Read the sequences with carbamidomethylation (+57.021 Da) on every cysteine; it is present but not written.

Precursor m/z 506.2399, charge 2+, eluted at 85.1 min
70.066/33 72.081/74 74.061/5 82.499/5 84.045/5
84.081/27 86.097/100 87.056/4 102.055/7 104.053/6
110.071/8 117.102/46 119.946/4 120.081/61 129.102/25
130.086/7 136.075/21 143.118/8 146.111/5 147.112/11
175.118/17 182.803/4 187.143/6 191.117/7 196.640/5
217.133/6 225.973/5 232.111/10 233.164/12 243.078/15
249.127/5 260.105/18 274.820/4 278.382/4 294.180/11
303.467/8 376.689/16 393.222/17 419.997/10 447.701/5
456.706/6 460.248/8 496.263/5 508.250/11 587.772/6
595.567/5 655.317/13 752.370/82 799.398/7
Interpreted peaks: [(70.07, "imm. P"), (72.08, "imm. V"), (120.08, "imm. F"), (175.12, "y1"), (232.11, "a2"), (260.11, "b2"), (376.69, "y6(2+)"), (393.22, "y3"), (447.70, "y7-H2O(2+)"), (456.71, "y7(2+)"), (508.25, "y4"), (655.32, "y5"), (752.37, "y6")]
Possible identities:
* VCPFDFAR, very high
Modifications: only the fixed ones; Precursor mass error: +0.8 ppm; Share of listed intensity explained: 46%; Bond coverage: 6 of 7; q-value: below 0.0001; From protein: Hydrolase (BATR1942_03085, A0ABN3Z6U3); Position in protein: 222-229; Organism: Bacillus atrophaeus; Order not fixed by the main ion series: F6-A7

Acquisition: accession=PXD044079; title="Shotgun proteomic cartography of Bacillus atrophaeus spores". Origin (species): Bacillus atrophaeus ATCC 9372. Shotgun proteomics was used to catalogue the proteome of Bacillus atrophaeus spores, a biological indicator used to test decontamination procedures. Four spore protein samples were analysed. Sample details: strain: ATCC 9372; material: spores; extract: SDS-PAGE single band, trypsin digest. Digest: trypsin. Which instrument? Q Exactive HF.